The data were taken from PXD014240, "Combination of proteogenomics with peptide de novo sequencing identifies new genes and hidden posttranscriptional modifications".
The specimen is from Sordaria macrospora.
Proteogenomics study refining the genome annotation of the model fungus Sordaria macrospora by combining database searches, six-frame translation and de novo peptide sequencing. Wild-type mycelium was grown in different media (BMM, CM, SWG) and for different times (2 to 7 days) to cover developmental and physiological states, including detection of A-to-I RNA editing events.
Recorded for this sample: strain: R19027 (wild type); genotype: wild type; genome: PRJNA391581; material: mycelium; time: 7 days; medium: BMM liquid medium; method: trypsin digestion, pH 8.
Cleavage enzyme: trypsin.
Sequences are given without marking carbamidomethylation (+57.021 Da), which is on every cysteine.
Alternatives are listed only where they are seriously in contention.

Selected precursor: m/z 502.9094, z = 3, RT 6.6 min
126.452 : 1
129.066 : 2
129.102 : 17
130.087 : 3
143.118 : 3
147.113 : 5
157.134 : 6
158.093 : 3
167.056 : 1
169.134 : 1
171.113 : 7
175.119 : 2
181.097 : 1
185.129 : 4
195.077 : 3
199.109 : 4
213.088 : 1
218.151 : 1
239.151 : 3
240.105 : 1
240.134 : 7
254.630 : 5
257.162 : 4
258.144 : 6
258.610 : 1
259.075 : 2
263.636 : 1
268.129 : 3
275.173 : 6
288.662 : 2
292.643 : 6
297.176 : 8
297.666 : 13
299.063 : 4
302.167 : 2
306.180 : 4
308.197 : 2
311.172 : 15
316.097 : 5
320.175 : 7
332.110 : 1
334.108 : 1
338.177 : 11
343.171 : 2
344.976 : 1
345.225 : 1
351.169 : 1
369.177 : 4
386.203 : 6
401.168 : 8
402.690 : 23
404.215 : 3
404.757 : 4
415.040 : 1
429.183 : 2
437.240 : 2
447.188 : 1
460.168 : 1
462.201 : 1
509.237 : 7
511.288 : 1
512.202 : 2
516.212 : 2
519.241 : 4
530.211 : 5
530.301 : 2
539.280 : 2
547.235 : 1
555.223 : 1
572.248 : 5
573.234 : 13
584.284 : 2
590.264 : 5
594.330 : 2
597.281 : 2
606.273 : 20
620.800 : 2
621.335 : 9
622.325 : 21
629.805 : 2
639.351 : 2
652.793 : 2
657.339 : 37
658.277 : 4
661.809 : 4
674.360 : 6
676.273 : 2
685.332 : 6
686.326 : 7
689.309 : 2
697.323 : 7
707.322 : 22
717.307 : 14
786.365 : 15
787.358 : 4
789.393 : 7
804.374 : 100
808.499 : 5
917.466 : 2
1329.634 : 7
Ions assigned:
129.102,y1-H2O
130.087,y1-NH3
143.118,int. GL-CO
147.113,y1
171.113,int. GL
181.097,int. PT-H2O
199.109,int. PT
239.151,b2-H2O
240.134,b2-NH3
257.162,b2
258.144,y2-NH3
258.610,b4-NH3^2+
275.173,y2
316.097,int. EM(ox)G-H2O
332.110,int. SDE
334.108,int. EM(ox)G
343.171,b6-H2O^2+
369.177,b3-NH3
386.203,b3
401.168,int. PTSD
402.690,y7^2+
404.215,y3
447.188,int. EM(ox)GL
460.168,int. SDEQ
462.201,int. KEM(ox)G
516.212,b4-NH3
519.241,y4
530.211,int. PTSDE
572.248,b5-H2O
573.234,b5-NH3
590.264,b5
606.273,y5
639.351,b6-CH4SO
685.332,b6-H2O
686.326,b6-NH3
689.309,y6-H2O
707.322,y6
786.365,y7-H2O
787.358,y7-NH3
804.374,y7
917.466,y8
Proposed sequence: QKEM(ox)GLPTSDEQK
How sure: 99%
Modified residues: oxidation on M4 | Formula: C61H103N17O25S | Explained intensity: 55% | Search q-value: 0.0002 | Precursor neutral mass: 1505.706 Da | Stretches of unproven order: Q1-K2, M4-G5